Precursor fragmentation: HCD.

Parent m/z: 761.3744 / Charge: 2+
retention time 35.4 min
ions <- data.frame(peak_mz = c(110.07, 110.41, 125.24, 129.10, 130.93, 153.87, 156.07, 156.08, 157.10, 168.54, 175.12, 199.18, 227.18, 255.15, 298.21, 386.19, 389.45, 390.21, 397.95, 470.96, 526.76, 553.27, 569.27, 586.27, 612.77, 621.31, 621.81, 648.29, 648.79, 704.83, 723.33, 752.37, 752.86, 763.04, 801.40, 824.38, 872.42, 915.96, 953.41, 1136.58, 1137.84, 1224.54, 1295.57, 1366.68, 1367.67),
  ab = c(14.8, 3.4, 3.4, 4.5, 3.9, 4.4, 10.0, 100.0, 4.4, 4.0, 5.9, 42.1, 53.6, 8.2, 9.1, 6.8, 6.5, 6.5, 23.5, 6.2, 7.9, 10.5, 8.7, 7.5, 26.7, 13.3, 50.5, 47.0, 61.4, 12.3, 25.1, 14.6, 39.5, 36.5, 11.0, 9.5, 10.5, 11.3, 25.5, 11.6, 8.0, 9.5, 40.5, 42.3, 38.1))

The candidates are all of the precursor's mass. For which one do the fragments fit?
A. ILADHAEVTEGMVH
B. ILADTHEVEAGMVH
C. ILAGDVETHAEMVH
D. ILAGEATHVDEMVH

Candidate C.

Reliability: 0.99
Peak annotations:
imm(H): 110.07
y1: 156.08
a2: 199.18
b2: 227.18
y2: 255.15
b3: 298.21
y3: 386.19
y5: 586.27
y11 2+: 612.77
y12 2+: 648.29
y12 2+ isotope: 648.79
y13 2+: 704.83
y6: 723.33
precursor-H2O 2+: 752.37
precursor-NH3 2+: 752.86
y7: 824.38
y8: 953.41
b11: 1136.58
y11: 1224.54
y12: 1295.57
b13: 1366.68